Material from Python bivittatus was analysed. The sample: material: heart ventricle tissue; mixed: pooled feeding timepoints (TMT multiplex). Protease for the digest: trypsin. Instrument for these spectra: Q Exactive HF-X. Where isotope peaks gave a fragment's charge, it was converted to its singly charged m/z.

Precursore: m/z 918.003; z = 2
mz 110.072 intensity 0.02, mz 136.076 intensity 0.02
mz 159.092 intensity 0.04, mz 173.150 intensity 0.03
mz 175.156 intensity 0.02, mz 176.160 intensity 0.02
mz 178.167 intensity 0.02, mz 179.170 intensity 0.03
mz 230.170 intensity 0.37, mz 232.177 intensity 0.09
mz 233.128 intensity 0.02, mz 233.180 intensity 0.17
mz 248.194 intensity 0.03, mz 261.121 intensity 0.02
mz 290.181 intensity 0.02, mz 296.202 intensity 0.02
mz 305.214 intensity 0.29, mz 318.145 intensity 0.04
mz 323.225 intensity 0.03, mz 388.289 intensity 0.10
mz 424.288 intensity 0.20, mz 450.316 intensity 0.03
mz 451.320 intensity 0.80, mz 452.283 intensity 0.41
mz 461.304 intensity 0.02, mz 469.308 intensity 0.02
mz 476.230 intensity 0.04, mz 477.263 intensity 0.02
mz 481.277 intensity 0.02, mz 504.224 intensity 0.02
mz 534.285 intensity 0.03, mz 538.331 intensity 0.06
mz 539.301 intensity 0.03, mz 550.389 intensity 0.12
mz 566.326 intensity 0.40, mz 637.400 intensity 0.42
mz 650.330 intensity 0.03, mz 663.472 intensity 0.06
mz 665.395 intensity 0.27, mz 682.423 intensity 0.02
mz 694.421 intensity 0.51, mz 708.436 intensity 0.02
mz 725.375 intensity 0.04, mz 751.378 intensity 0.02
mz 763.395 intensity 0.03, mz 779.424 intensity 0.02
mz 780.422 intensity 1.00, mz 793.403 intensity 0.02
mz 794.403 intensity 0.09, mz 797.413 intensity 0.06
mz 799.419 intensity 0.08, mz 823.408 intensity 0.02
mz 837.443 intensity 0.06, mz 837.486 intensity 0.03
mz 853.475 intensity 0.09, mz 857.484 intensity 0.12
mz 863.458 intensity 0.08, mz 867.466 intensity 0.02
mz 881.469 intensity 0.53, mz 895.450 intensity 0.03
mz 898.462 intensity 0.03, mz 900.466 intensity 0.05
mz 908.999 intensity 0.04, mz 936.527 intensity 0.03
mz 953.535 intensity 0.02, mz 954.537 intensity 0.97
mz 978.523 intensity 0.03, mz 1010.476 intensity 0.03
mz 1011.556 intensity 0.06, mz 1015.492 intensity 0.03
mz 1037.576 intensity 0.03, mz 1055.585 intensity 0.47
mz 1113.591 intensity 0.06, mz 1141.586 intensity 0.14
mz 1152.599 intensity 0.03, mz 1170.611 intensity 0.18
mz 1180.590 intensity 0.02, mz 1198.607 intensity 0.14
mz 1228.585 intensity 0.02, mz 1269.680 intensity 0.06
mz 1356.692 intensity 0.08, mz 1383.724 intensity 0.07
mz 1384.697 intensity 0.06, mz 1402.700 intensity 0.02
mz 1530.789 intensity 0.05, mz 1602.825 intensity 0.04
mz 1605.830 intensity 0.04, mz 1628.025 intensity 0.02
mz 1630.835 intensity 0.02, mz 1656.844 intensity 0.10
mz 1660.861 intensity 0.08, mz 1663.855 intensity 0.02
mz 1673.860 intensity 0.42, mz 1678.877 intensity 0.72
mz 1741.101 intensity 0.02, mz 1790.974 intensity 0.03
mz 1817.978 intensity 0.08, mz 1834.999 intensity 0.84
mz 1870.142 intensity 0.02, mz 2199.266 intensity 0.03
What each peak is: b4 = 780.422, y5 = 954.537, p = 1834.999, y1 = 451.320, b5 = 881.469, y3 = 694.421, y6 = 1055.585, y2 = 637.400, b1 = 452.283, b2 = 566.326, whole tag = 305.214, b3 = 665.395, a1 = 424.288, y7 = 1170.611, b8 = 1198.607, b7 = 1141.586, y4 = 857.484, a5 = 853.475, a9 = 1356.692, b5-H2O = 863.458, y9 = 1383.724, b9 = 1384.697, y8 = 1269.680, a2 = 538.331, a7 = 1113.591, p-H2O²⁺ = 908.999, immonium W = 159.092, PYG internal = 318.145, y6-H2O = 1037.576, y7-H2O = 1152.599, b6 = 978.523, b4-NH3 = 763.395, PYGW internal = 504.224, PY-CO internal = 233.128, b8-H2O = 1180.590, PY internal = 261.121, immonium Y = 136.076
Peptide candidates: {"[TMTpro]-FNVDTPYGWK[TMTpro]": "99%"}
Formula: C75[13C]14H129N15[15N]4O22
Monoisotopic mass: 1833.9911 Da
Share of listed intensity explained: 69%
Bonds covered: 9 of 9
Taxon: Python bivittatus
Precursor neutral mass: 1833.991 Da
Order taken from the database: none